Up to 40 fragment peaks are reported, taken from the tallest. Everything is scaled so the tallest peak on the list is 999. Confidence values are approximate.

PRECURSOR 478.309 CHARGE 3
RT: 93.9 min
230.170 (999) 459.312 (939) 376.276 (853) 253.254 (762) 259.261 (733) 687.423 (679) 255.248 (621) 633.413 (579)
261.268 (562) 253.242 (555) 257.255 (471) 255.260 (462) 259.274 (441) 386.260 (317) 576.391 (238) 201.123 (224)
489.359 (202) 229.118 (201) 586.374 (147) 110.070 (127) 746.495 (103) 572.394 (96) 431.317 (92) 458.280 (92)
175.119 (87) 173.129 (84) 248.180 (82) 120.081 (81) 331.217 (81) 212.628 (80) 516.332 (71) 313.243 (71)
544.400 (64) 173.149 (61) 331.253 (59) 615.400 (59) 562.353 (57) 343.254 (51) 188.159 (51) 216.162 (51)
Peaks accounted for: 376.276: y(1), 489.359: y(2), 576.391: y(3), 633.413: y(4), 746.495: y(5), 459.312: b(2), 572.394: b(3), 687.423: b(4), 615.400: y(4)-H2O, 431.317: a(2), 544.400: a(3), 586.374: internal-K[TMT6plex]ID, 230.170: intact tag
ID: TK[TMT6plex]IDIGSIK[TMT6plex] - firm
Modifications: a TMT 6/10/11-plex tag on K2 and a TMT 6/10/11-plex tag on K9
Measured neutral mass: 1431.905 Da
Order taken from the database: T1-K2

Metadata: The sample originates from Mytilus galloprovincialis. Sample details: material: oocytes; multiplexed conditions: seawater control, DMSO 1.5 M, ethylene glycol 1.5 M, each cryoprotectant with flash freezing or monitored slow freezing; fraction: 5. Proteolysis was carried out with trypsin. Measurements were performed with LTQ Orbitrap Elite as the instrument.